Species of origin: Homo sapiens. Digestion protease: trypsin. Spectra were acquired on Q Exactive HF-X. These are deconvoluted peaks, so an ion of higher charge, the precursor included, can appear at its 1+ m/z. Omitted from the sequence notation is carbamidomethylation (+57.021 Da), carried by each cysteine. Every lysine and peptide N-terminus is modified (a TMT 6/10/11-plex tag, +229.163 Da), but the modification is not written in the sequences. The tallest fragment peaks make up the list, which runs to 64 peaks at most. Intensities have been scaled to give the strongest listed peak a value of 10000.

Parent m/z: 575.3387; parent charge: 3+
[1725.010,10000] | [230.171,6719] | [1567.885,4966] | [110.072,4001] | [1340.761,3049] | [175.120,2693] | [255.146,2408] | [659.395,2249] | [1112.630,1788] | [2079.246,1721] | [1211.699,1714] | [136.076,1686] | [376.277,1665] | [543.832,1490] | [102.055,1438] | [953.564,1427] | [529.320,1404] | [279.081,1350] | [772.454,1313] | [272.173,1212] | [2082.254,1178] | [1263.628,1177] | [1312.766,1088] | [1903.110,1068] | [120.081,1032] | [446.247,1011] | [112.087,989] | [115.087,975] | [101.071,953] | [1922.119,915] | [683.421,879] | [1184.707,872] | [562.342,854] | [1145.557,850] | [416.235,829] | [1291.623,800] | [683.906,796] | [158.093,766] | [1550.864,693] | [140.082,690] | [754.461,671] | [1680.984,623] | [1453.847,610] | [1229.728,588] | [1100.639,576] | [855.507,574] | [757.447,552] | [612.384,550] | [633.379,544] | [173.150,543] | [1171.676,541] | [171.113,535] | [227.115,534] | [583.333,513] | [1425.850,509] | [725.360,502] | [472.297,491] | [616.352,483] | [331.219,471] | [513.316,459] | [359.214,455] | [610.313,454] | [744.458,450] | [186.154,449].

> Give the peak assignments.
imm Q = 101.071, imm E = 102.055, imm R-17 = 112.087, y1-17 = 158.093, y1 = 175.120, tag ion = 230.171, y2-17 = 255.146, y2 = 272.173, a1 = 331.219, b1 = 359.214, b2 = 416.235, y4 = 513.316, b3 = 529.320, y5 = 612.384, b4 = 616.352, y6 = 683.421, a5 = 744.458, y7 = 754.461, b5 = 772.454, y8 = 855.507, b9 = 1112.630, b10 = 1211.699

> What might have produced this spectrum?
EGLSRPTAAVQLPR (0.99)